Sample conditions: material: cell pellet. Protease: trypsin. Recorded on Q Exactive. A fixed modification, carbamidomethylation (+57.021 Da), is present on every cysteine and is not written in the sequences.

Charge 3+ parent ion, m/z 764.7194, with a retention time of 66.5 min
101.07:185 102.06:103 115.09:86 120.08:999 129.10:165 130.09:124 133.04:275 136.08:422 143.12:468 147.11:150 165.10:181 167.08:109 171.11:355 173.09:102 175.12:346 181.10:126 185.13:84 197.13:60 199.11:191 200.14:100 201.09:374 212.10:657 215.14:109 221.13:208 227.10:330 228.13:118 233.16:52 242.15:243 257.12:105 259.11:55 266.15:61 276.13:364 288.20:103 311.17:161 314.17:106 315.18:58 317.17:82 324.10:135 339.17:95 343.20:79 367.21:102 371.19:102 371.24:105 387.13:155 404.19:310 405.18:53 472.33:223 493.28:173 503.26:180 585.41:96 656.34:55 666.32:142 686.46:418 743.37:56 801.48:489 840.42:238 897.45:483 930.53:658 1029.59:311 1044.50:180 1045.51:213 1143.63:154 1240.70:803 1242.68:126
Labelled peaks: Q immonium (101.07), E immonium (102.06), F immonium (120.08), C(cam) immonium (133.04), Y immonium (136.08), y1 (175.12), int IA (185.13), int TI-H2O (197.13), int PE-CO (199.11), int QV-CO (200.14), int PN (212.10), int TI (215.14), int PE (227.10), int QV (228.13), int QQ (257.12), b2-NH3 (259.11), b2 (276.13), y2 (288.20), int PNV (311.17), int YC (324.10), b3 (404.19), y4 (472.33), b4 (503.26), y5 (585.41), b5 (666.32), y6 (686.46), y7 (801.48), y8 (930.53), y9 (1029.59), y10 (1143.63), y11 (1240.70)
Assignment: FQQVYCPEPNVEDTIAILR
Probability correct: 0.99
Theoretical neutral mass: 2291.1256 Da | Precursor mass error: +4.7 ppm | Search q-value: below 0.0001
Likely co-fragmented peptide: GIAELFGPSYGAAFK (2+, m/z 764.40): y1 (147.11), b2 (171.11), b3 (242.15), b4 (371.19), y5 (493.28), y6 (656.34), y9 (897.45)